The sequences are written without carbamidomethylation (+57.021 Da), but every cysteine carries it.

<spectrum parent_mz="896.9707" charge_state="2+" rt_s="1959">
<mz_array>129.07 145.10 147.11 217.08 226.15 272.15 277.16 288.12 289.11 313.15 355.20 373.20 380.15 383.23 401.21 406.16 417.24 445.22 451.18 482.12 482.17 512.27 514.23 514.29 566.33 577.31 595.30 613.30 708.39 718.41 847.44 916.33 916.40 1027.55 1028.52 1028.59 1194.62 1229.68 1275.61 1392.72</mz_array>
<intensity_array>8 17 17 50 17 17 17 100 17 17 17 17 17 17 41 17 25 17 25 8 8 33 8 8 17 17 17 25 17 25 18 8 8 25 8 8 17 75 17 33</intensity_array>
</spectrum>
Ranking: {"TDAIYPATLETISNVGK": "99%"}
Modified residues: none; Formula: C79H129N19O28; Theoretical neutral mass: 1791.9254 Da; Matched intensity: 52%; Bonds covered: 8 of 16; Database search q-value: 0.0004
Fragment ions: 288.12 b3 | 1229.68 y12 | 217.08 b2 | 401.21 b4 | 512.27 int PATLE | 1392.72 y13 | 417.24 y4 | 718.41 y7 | 847.44 y8 | 147.11 y1 | 373.20 a4 | 383.23 int PATL

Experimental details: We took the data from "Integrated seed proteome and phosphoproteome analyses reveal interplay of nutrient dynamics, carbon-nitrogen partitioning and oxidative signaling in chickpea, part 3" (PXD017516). The material is from Cicer arietinum. Conditions of this sample: material: seed; extract: TiO2 phosphopeptide enrichment. The proteins had been digested by trypsin. Data acquired on TripleTOF 6600.